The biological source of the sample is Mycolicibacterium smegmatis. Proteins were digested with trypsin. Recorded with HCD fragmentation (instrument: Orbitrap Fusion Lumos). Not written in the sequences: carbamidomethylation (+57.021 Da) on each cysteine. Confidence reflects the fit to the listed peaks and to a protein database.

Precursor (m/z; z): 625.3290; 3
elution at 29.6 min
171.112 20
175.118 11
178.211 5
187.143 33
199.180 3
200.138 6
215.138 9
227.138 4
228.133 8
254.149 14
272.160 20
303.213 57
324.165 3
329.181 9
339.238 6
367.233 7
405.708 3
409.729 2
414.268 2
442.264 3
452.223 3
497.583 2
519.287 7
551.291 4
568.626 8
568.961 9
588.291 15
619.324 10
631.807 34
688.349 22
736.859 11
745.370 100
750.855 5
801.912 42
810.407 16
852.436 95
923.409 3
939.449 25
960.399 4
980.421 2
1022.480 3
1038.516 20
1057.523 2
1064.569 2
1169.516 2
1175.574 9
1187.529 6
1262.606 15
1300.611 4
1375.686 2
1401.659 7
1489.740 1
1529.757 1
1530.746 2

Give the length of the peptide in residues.
A total of 16 residues.

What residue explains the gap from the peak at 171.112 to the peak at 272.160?
The match is threonine (T): gap 101.048, residue mass 101.048.

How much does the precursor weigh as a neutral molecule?
By the relation M = (m/z − 1.00728) × 3, M is 1872.965 Da.

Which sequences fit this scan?
GITINISHVEYQTDKR (prob. 0.99)

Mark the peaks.
745.370 = y12++ | 852.436 = y14++ | 303.213 = y2 | 801.912 = y13++ | 631.807 = y10++ | 187.143 = IT-CO internal | 939.449 = y7 | 688.349 = y11++ | 171.112 = b2 | 272.160 = b3 | 1038.516 = y8 | 810.407 = y6 | 588.291 = y9++ | 1262.606 = y10 | 254.149 = b3-H2O | 736.859 = y12-NH3++ | 175.118 = y1 | 619.324 = prec-H2O+++ | 1175.574 = y9 | 215.138 = IT internal | 329.181 = TIN internal | 568.961 = y14+++ 13C | 228.133 = IN internal | 568.626 = y14+++ | 367.233 = b4-H2O | 519.287 = y4 | 200.138 = IN-CO internal | 452.223 = NISH internal | 405.708 = y6++ | 324.165 = SHV internal | 442.264 = ITIN internal | 1375.686 = y11 | 409.729 = b8-H2O++ | 1064.569 = b10 | 1489.740 = y12